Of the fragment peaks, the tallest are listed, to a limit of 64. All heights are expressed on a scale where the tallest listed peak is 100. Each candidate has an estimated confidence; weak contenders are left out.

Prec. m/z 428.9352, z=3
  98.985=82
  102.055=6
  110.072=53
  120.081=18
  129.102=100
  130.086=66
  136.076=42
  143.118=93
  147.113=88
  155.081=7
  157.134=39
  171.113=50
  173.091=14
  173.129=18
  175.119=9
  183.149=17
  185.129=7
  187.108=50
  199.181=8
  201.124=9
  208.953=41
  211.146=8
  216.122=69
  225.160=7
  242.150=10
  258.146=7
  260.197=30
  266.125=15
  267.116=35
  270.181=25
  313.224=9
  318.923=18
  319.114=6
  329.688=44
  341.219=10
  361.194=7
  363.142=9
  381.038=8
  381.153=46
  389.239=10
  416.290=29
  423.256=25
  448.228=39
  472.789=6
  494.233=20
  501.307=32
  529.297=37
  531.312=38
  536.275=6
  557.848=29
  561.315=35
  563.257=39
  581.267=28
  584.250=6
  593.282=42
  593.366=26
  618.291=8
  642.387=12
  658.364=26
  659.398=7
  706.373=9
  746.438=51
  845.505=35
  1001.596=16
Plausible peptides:
1) VALGVVSKDGVIK (confidence 99%)
PTMs: none
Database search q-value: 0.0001
Neutral mass: 1283.784 Da
Peak labels:
- y1-18, 129.102
- y1-17, 130.086
- a2, 143.118
- y1, 147.113
- b2, 171.113
- ALG internal, 242.150
- y2, 260.197
- LGV internal, 270.181
- a4, 313.224
- b4, 341.219
- y4, 416.290
- y8^2, 423.256
- y9^2, 472.789
- y10^2, 501.307
- y5, 531.312
- y11^2, 557.848
- y12^2, 593.366
- y6-17, 642.387
- y6, 659.398
- y7, 746.438
- y8, 845.505
- y10, 1001.596
Probable co-eluting peptide: HQDLSLGM(ox)LEK (3+, m/z 429.55): b2 266.125, b3 381.153, y3 389.239, b4 494.233, y4 536.275, b5 581.267

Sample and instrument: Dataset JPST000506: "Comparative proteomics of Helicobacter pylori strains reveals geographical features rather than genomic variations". Recorded for this sample: organism: Helicobacter pylori. Digestion: trypsin.